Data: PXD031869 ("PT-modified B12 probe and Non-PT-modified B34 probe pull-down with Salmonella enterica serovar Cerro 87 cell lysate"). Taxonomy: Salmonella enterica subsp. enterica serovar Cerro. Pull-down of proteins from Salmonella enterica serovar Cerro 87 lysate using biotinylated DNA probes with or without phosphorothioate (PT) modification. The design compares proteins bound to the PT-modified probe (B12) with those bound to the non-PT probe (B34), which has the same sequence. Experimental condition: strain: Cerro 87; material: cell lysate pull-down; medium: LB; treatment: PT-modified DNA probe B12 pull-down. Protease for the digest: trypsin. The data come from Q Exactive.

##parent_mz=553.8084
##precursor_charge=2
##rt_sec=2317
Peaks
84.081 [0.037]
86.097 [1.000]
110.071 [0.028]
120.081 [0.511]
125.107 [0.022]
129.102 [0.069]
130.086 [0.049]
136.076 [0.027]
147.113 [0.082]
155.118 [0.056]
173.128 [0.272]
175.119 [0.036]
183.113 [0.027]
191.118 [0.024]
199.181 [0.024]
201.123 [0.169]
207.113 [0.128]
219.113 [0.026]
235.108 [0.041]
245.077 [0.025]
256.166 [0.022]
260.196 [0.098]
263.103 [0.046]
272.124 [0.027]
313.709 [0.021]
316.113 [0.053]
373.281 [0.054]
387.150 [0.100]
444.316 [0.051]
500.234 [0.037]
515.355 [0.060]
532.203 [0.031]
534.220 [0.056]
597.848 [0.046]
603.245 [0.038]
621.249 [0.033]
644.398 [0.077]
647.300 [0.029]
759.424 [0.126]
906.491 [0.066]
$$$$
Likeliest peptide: TVDFSPSLIK
Probability correct: 0.90
Runners-up: TVFDSPSLIK, 0.10
The order of two neighbouring residues is in doubt.
Mods: none
Chemical formula: C51H83N11O16
Calculated mass: 1105.6019 Da
Intensity explained: 75%
Bond coverage: 6 of 9
Protein: Conjugal transfer transcriptional regulator TraJ (traJ, A0A8F6N921)
Neutral mass: 1105.602 Da
Order not fixed by the main ion series: T1-V2, D3-F4, S5-P6
Identified fragments under the best match: 84.08 = Imm-K-NH3, 86.10 = Imm-L/I, 120.08 = Imm-F, 129.10 = y1-H2O, 130.09 = y1-NH3, 147.11 = y1, 173.13 = a2, 183.11 = b2-H2O, 201.12 = b2, 207.11 = internal FS-CO, 235.11 = internal FS, 260.20 = y2, 263.10 = internal DF, 272.12 = internal SPS, 373.28 = y3, 644.40 = y6, 647.30 = b6, 906.49 = y8